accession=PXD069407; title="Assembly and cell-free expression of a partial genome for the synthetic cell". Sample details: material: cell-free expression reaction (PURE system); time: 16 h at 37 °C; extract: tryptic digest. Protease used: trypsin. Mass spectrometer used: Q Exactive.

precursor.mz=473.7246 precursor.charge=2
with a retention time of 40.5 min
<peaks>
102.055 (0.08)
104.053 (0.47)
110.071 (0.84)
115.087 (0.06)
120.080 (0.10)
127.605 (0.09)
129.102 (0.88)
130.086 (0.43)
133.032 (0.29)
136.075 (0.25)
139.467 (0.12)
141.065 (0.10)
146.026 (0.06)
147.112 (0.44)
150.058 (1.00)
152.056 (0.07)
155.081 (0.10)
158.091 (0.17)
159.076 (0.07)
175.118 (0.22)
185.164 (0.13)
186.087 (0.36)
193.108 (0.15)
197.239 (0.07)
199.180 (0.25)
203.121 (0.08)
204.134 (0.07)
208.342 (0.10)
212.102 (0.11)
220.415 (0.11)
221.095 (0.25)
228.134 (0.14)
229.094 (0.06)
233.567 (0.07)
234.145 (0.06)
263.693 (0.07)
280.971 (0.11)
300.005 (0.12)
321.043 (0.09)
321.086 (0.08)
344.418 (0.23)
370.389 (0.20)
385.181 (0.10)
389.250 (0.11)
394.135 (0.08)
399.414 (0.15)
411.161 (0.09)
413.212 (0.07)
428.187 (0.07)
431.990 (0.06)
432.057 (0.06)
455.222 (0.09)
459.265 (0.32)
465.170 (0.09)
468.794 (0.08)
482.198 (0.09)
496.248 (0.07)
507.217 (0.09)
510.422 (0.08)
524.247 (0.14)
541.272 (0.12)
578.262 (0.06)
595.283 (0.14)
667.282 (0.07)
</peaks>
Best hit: INNAGAANAM 99%
Modified residues: none; Precursor mass error: +0.9 ppm; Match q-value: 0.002; Measured neutral mass: 945.435 Da; Order taken from the database: I1-N2, N3-A4, G5-A6, A7-N8
Ions assigned: 104.053 -> immonium M, 150.058 -> y1, 221.095 -> y2, 228.134 -> b2, 413.212 -> b4, 524.247 -> b6-NH3, 541.272 -> b6, 595.283 -> b7-NH3